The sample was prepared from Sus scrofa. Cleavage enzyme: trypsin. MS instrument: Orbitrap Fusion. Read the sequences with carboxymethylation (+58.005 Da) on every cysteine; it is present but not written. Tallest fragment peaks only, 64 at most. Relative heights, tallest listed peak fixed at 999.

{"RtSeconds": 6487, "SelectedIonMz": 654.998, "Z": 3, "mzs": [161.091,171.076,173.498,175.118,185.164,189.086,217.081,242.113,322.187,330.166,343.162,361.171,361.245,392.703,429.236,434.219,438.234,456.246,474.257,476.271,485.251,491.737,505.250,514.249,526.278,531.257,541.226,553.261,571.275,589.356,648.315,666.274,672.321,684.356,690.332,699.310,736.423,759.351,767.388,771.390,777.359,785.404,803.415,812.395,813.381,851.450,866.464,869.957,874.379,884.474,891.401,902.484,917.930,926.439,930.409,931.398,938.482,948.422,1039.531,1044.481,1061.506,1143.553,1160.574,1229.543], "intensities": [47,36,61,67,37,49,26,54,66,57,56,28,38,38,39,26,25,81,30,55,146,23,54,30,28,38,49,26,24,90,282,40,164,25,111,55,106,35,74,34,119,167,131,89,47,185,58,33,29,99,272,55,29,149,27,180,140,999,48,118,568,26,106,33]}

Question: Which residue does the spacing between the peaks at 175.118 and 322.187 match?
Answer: Spacing 147.069 -> phenylalanine (F), residue mass 147.068.

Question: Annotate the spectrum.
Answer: 175.118 is y1 +R | 322.187 is y2 +F | 485.251 is y3 +Y | 648.315 is y4 +Y | 777.359 is y5 +E | 891.401 is y6 +N | 948.422 is y7 +G | 1061.506 is y8 +I | 531.257 is y8^2 | 1160.574 is y9 +V | 189.086 is b2 +TS | 361.171 is b4 +AT | 474.257 is b5 +I | 690.332 is b7 +SE | 803.415 is b8 +L | 902.484 is b9 +V | 759.351 is y5-H2O | 874.379 is y6-NH3 | 930.409 is y7-H2O | 931.398 is y7-NH3 | 1044.481 is y8-NH3 | 1143.553 is y9-NH3 | 171.076 is b2-H2O | 242.113 is b3-H2O | 343.162 is b4-H2O | 456.246 is b5-H2O | 672.321 is b7-H2O | 785.404 is b8-H2O | 884.474 is b9-H2O | 161.091 is a2 | 217.081 is SE internal | 330.166 is ISE internal | 429.236 is SELV internal

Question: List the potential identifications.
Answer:
  TSATISELVIGNEYYFR (confidence 99%)

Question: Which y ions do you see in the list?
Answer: y1, y2, y3, y4, y5, y6, y7, y8 and y9.

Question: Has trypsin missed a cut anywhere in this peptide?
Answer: No, none.